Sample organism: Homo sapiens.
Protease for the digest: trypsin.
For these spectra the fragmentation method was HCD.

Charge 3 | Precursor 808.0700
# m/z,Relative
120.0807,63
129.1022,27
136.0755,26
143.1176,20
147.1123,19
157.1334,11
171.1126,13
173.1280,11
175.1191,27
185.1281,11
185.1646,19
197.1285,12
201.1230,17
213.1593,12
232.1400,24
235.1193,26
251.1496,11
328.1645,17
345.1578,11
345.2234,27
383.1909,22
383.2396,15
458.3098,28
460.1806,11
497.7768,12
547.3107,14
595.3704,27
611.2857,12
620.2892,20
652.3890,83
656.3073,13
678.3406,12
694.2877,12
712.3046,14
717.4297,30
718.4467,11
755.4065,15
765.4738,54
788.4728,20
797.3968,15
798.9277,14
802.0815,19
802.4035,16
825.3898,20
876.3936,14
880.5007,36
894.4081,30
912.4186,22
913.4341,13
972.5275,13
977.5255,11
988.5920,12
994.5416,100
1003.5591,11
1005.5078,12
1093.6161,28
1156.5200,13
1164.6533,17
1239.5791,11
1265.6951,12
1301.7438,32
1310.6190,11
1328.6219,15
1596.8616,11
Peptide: EGGFSPHISPFTAVNDLGHLLGR as its M+1 isotope
Confidence: 90%
Next best: none
PTMs: none; Formula: C109H165N31O32; Monoisotopic mass: 2420.2237 Da; Intensity explained: 69%; From protein: Arginine-hydroxylase NDUFAF5, mitochondrial (NDUFAF5, Q5TEU4); Taxon: Homo sapiens; Stretches of unproven order: E1-S5, P6-H7, P10-F11
Fragment matches:
ion	m/z
y9	994.5416
y6	652.3890
imm. F	120.0807
y7	765.4738
y8	880.5007
b9-H2O	894.4081
y10	1093.6161
y4	458.3098
y3	345.2234
y5	595.3704
y1	175.1191
internal PH	235.1193
y2	232.1400
b9	912.4186
b12-H2O^2	620.2892
internal AV-CO	143.1176
b8	825.3898
prec-NH3^3	802.0815
y11	1164.6533
internal IS	201.1230
y7^2	383.2396
b13	1328.6219
a8	797.3968
y14^2	755.4065
y10^2	547.3107
y15^2	798.9277
b7	712.3046
y18^2	972.5275
internal AV	171.1126
y9^2	497.7768
y12	1265.6951
b7-H2O	694.2877
y9-NH3	977.5255
b12-H2O	1239.5791
y15	1596.8616
internal HI	251.1496
internal IS-CO	173.1280
b13-H2O	1310.6190
b5-H2O	460.1806